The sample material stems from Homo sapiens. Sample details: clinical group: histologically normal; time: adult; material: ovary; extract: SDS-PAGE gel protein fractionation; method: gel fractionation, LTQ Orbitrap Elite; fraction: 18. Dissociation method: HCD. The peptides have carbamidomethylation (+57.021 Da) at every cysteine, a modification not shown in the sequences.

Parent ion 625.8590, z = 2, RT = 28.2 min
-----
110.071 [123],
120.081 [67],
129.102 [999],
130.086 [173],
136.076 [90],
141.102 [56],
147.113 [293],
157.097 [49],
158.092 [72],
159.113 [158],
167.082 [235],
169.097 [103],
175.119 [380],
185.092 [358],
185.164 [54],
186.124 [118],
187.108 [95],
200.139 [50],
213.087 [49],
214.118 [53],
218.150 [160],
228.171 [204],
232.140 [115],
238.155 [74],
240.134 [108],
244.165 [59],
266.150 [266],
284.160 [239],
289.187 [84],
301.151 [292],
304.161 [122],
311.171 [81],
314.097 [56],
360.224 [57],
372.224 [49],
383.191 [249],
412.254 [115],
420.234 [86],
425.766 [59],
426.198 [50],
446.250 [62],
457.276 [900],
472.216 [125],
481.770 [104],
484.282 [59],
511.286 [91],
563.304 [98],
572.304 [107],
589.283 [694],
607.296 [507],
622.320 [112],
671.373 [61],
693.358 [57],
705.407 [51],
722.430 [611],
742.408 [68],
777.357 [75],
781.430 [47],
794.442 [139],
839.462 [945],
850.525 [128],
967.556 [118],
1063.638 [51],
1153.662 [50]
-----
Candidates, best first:
1. PSVKPAVDPAAAK [99%]
Elemental formula: C56H95N15O17 | Bond coverage: 12 of 12 | Protein: Anamorsin (CIAPIN1, Q6FI81) | Protein positions: 184-196 | Protein's organism: Homo sapiens | Residues whose order the peaks leave open: none
What each peak is: 147.113: y1 +K, 218.150: y2 +A, 289.187: y3 +A, 360.224: y4 +A, 457.276: y5 +P, 572.304: y6 +D, 671.373: y7 +V, 742.408: y8 +A, 839.462: y9 +P, 420.234: y9²⁺, 967.556: y10 +K, 484.282: y10²⁺, 1153.662: y12 +SV, 185.092: b2 +PS, 284.160: b3 +V, 412.254: b4 +K, 794.442: b8, 446.250: b9²⁺ +P, 481.770: b10²⁺ +A, 129.102: y1-H2O, 130.086: y1-NH3, 200.139: y2-H2O, 167.082: b2-H2O, 266.150: b3-H2O, 157.097: a2, 141.102: int(PA-CO), 159.113: int(SV-CO), 169.097: int(PA), 187.108: int(SV), 213.087: int(DP), 214.118: int(AAA), 228.171: int(VK), 240.134: int(PAA), 311.171: int(PAAA), 383.191: int(PAVD)